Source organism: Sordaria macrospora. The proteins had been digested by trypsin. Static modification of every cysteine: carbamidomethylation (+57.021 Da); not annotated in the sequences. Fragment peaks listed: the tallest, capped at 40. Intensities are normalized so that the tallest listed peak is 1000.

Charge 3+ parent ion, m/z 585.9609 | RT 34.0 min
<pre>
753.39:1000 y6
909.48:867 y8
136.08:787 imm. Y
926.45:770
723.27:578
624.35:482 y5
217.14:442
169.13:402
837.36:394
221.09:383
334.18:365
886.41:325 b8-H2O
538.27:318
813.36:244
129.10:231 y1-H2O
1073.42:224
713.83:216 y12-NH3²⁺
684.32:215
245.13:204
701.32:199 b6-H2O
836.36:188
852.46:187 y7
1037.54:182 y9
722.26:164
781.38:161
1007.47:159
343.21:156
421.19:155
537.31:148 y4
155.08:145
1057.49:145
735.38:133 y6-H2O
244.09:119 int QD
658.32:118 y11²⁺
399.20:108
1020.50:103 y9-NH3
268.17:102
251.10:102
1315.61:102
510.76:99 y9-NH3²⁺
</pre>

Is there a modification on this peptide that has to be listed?
No, there is none to report.

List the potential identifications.
QAIQDYQGVESSFRK
Estimated probability: 99%

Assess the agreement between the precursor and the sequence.
The computed m/z is 585.9602; the error is therefore +1.2 ppm.

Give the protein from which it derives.
t-SNARE coiled-coil homology domain-containing protein (SMACR_07391, A0A8S8ZL40), residues 154 to 168.